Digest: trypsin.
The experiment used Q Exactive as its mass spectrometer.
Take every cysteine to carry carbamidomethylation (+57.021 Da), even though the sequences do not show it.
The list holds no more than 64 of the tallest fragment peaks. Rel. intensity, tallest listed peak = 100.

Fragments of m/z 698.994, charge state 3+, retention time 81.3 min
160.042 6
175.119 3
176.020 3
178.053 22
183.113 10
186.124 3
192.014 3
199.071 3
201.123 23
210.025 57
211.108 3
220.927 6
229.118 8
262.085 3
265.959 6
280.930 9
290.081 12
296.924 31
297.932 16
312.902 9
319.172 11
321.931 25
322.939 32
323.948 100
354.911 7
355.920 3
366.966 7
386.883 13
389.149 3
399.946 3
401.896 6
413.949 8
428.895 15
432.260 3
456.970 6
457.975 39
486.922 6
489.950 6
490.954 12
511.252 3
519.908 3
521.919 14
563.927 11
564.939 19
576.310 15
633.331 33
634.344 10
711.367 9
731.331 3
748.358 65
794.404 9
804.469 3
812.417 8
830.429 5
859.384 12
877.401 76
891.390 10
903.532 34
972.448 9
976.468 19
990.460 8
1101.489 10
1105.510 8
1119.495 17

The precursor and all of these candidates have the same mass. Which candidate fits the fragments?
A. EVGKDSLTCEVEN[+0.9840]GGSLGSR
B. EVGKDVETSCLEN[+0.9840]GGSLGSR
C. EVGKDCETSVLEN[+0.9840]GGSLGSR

Best fit: A
Counting the matched b and y ions gives 13 for A, 8 for B and 8 for C.

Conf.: high, 99%
Peak annotations: 877.401 is y9; 748.358 is y8; 633.331 is y7; 201.123 is a2; 976.468 is y10; 1119.495 is b10; 576.310 is y6; 859.384 is y9-H2O; 319.172 is y3; 1101.489 is b10-H2O; 711.367 is b7-H2O; 972.448 is b9-H2O; 1105.510 is y11; 990.460 is b9; 812.417 is b8-H2O; 229.118 is b2; 830.429 is b8; 511.252 is b5-H2O; 731.331 is y8-NH3; 211.108 is b2-H2O; 175.119 is y1; 432.260 is y4; 389.149 is int(CEV)